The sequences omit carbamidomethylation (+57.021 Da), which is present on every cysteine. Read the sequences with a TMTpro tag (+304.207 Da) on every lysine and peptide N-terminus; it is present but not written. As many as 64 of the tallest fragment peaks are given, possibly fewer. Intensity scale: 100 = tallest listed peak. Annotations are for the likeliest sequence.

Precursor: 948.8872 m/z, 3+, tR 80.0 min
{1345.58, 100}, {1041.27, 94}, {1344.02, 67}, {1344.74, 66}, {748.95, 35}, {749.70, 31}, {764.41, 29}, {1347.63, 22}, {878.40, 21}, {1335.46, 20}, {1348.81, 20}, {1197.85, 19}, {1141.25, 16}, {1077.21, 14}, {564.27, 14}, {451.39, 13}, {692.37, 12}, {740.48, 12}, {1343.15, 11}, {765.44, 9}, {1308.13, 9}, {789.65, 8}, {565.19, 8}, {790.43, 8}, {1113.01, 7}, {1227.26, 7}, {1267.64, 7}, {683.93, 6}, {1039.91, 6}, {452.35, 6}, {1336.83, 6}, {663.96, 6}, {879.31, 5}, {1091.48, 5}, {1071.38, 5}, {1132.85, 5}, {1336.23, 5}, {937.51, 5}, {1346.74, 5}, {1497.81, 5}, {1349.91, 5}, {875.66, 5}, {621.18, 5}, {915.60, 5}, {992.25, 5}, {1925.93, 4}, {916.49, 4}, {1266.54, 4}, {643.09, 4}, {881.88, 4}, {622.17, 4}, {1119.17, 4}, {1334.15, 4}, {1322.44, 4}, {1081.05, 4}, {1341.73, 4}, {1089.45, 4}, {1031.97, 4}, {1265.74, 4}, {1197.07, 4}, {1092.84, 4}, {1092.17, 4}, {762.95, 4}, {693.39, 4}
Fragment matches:
* 451.39 = y1+ +K
* 564.27 = y2+ +L
* 764.41 = y4+ +TV
* 915.60 = y14++
* 1077.21 = y17++ +PLI
* 1227.26 = y20++ +TQA
* 621.18 = b3+ +STQ
* 692.37 = b4+ +A
* 789.65 = b5+ +P
* 748.95 = b11++
* 878.40 = b14++ +SGN[+0.9840]
* 1041.27 = b17++ +PLD
* 1141.25 = b19++ +TV
* 1197.85 = b20++ +L
* 693.39 = b4+ M+1
* 765.44 = y4+ M+1
Possible identities:
#1 STQAPLIIRPDSGN[+0.9840]PLDTVLK (0.85)
Modified residues: deamidation on N14
Elemental formula: C114[13C]14H216N28[15N]4O39
Theoretical neutral mass: 2843.6254 Da
Share of listed intensity explained: 36%
Source protein: Nicotinamide phosphoribosyltransferase (NAMPT, P43490)
Organism: Homo sapiens

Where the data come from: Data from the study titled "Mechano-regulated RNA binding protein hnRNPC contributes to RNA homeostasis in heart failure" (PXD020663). Organism: Homo sapiens. The study asks how extracellular matrix remodelling in heart failure changes the RNA-binding protein hnRNPC, its localisation to the sarcomeric Z-disk, and alternative splicing. The proteomics part uses hnRNPC immunoprecipitation and TMT-labelled quantitative proteomics. The proteins underwent trypsin digestion. Spectra were acquired by CID fragmentation; the instrument was Orbitrap Fusion Lumos. Fragment masses are of low resolution, good to about 0.5 m/z.